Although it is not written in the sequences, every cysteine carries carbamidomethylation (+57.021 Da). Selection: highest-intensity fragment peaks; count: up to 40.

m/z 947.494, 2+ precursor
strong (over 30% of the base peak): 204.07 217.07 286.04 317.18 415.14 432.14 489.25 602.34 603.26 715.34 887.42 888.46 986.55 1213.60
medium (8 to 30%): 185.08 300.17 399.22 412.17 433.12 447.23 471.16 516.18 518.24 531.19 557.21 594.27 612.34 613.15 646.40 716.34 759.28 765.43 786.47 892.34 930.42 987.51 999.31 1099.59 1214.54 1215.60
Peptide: TDSETFGGLVTALIGDIGK
Posterior probability: 0.99
Elemental formula: C83H136N20O30
Calculated mass: 1892.9731 Da
Bonds covered: 13 of 18
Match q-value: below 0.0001
Source protein: ABC-type phosphate transport system periplasmic component-like (Tery_1967, Q113V5)
Residues: 338-356
Species: Trichodesmium erythraeum
Observed mass: 1892.973 Da
Peaks accounted for:
  204.07 y2 +GK
  317.18 y3 +I
  432.14 y4 +D
  489.25 y5 +G
  602.34 y6 +I
  715.34 y7 +L
  786.47 y8 +A
  887.42 y9 +T
  986.55 y10 +V
  1099.59 y11 +L
  1213.60 y13 +GG
  217.07 b2 +TD
  433.12 b4 +SE
  300.17 y3-NH3
  471.16 y5-H2O
  286.04 b3-H2O
  415.14 b4-H2O
  516.18 b5-H2O
  987.51 y10 iso1
  1214.54 y13 iso1

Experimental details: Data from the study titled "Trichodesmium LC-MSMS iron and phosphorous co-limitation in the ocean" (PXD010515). Organism(s): Trichodesmium erythraeum IMS101. The sample: strain: IMS101. Digestion was done with trypsin. MS/MS acquired on Orbitrap Fusion. Fragment tolerance: 0.5 m/z.